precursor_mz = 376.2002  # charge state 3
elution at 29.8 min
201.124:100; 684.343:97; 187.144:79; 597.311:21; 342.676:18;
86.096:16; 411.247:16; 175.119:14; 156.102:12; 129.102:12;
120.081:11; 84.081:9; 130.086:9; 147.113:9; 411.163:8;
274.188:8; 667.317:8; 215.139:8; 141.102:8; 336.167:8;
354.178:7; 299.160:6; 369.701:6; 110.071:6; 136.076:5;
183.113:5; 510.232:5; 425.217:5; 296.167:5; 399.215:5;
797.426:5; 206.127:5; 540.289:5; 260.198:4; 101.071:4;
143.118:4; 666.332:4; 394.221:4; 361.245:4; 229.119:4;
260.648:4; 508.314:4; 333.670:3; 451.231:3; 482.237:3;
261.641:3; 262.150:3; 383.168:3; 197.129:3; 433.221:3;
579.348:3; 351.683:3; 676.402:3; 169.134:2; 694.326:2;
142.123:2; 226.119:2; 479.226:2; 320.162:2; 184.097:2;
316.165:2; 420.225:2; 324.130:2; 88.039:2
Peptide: DITLSGEHVR
P(correct): 0.99
Modifications: none
Chemical formula: C47H79N15O17
Calculated mass: 1125.5778 Da
Error: +0.8 ppm
Share of listed intensity explained: 71%
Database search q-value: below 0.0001
Source protein: DNA gyrase subunit B (KIW84_032669, A0A9D4XYK5)
Species: Pisum sativum
Neutral mass: 1125.579 Da
Order not shown by the fragments: D1-I2
Identified fragments: a2 = 201.124 | y6 = 684.343 | internal IT-CO = 187.144 | y5 = 597.311 | y6(2+) = 342.676 | L/I immonium = 86.096 | y3 = 411.247 | y1 = 175.119 | internal SGEH = 411.163 | y2 = 274.188 | y6-NH3 = 667.317 | internal IT = 215.139 | y5(2+) = 299.160 | H immonium = 110.071 | y7(2+) = 399.215 | y7 = 797.426 | y3(2+) = 206.127 | y4 = 540.289 | y6-H2O = 666.332 | y3-NH3 = 394.221 | b2 = 229.119 | y6-H2O(2+) = 333.670 | y4-H2O(2+) = 261.641 | internal IT-H2O = 197.129 | internal GEH = 324.130 | a1 = 88.039

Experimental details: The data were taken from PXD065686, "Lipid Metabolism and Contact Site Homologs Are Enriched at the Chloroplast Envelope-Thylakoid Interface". The biological material was derived from Lathyrus oleraceus. Experimental condition: material: chloroplast membrane fraction; extract: sucrose gradient membrane fraction, in-gel tryptic digest. Peptides were produced with trypsin as the protease. What were the spectra measured on? Orbitrap Eclipse.